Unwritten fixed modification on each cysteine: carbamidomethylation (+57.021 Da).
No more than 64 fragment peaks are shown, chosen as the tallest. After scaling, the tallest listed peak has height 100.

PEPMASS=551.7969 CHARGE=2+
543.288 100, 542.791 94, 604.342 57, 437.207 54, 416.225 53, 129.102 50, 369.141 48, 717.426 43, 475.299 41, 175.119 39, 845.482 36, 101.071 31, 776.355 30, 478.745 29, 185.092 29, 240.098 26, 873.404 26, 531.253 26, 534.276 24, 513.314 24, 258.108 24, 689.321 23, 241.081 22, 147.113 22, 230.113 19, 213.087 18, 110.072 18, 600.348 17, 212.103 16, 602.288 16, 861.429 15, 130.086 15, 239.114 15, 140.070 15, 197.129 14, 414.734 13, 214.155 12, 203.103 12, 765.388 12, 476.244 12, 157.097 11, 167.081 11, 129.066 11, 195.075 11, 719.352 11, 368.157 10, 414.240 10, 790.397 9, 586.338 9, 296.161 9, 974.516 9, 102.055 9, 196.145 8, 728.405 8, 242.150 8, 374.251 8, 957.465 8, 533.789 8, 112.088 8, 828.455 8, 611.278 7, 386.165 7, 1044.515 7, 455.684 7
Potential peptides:
#1 QEQLETARK: 0.99
Mods: none; Chemical formula: C45H79N15O17; Intensity explained: 53%; Cleavages seen: 6 of 8; From protein: Glycerol-3-phosphate dehydrogenase, mitochondrial (GPD2, P43304); Position in protein: 589-597; Taxon: Homo sapiens; Measured neutral mass: 1101.579 Da; Order taken from the database: Q1-E2, A7-R8
Peak labels:
* 101.071 = a1
* 102.055 = imm(E)
* 112.088 = imm(R-17)
* 129.102 = y1-18
* 130.086 = y1-17
* 147.113 = y1
* 214.155 = QL-28 internal
* 230.113 = a2
* 240.098 = b2-18
* 241.081 = b2-17
* 242.150 = QL internal
* 258.108 = b2
* 368.157 = b3-18
* 369.141 = b3-17
* 374.251 = y3
* 386.165 = b3
* 414.240 = y7-18^2
* 414.734 = y7-17^2
* 475.299 = y4
* 478.745 = b8^2
* 542.791 = prec-18^2
* 543.288 = prec-17^2
* 604.342 = y5
* 717.426 = y6
* 828.455 = y7-17
* 845.482 = y7

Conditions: Species of origin: Homo sapiens. Sample conditions: material: cell line; strain: DOV13. Enzyme used for proteolysis: trypsin. The peptide ions were fragmented by HCD.